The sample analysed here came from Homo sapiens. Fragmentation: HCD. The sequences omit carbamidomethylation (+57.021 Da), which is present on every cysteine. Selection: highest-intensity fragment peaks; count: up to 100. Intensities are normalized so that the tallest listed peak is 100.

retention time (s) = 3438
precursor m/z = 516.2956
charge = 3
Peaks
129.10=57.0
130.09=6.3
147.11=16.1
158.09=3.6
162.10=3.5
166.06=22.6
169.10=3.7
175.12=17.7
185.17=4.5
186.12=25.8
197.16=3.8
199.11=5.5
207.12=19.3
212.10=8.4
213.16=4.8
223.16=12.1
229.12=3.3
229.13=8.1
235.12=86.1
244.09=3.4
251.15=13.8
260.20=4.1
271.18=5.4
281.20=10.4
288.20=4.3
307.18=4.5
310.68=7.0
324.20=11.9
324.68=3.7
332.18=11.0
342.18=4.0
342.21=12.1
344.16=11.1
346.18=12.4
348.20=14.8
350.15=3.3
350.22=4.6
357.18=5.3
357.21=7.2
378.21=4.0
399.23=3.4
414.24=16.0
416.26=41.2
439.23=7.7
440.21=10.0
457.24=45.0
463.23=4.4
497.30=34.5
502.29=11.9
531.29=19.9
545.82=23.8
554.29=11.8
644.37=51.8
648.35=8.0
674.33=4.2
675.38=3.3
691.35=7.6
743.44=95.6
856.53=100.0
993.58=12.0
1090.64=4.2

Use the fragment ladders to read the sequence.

The 3+ precursor at m/z 516.2956 corresponds to a neutral mass of 1545.865 Da.

From the C-terminus, the y series, with water plus one proton (19.018) as its origin:
y1 175.12: +156.10 = R
y2 288.20: +113.08 = L/I
y3 416.26: +128.06 = Q
y4 531.29: +115.03 = D
y5 644.37: +113.08 = L/I
y6 743.44: +99.07 = V
y7 856.53: +113.09 = L/I
y8 993.58: +137.05 = H
y9 1090.64: +97.06 = P
Step from the last y ion to MH+: 456.23 = an unread stretch

We read the b series from the N-terminus, starting from a proton (1.007):
b2 229.13: +228.12 = a gap that fits D + L/I, or E + V (order open)
b3 342.21: +113.08 = L/I
b4 457.24: +115.03 = D
b5 554.29: +97.05 = P
b6 691.35: +137.06 = H

The steps fix {228.12}LDPHLVLDQLR, where a mass stands for residues that they leave open. Leu and Ile weigh the same, so both are written L.

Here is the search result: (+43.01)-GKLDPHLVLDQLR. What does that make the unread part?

228.12 Da is (+43.01)-GK, whose residues add up to 228.122.
Peptide mass: 1545.863 Da (calculated).

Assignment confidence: firm, 99%
Identified fragments: y(1)-NH3 at 158.09, y(1) at 175.12, internal LV-CO at 185.17, internal PH-CO at 207.12, b(2)-NH3 at 212.10, internal LV at 213.16, internal HL-CO at 223.16, internal LD at 229.12, b(2) at 229.13, internal PH at 235.12, internal DQ at 244.09, internal HL at 251.15, y(2)-NH3 at 271.18, y(2) at 288.20, b(3)-H2O at 324.20, b(3) at 342.21, b(6)²⁺ at 346.18, internal PHL at 348.20, internal DPH at 350.15, internal HLV at 350.22, internal LDQ at 357.18, internal KLD at 357.21, y(3)-NH3 at 399.23, y(3) at 416.26, b(4)-H2O at 439.23, b(4)-NH3 at 440.21, b(4) at 457.24, internal LDPH at 463.23, y(8)²⁺ at 497.30, y(4) at 531.29, y(9)²⁺ at 545.82, b(5) at 554.29, y(5) at 644.37, b(6)-NH3 at 674.33, internal PHLVLD at 675.38, b(6) at 691.35, y(6) at 743.44, y(7) at 856.53, y(8) at 993.58, y(9) at 1090.64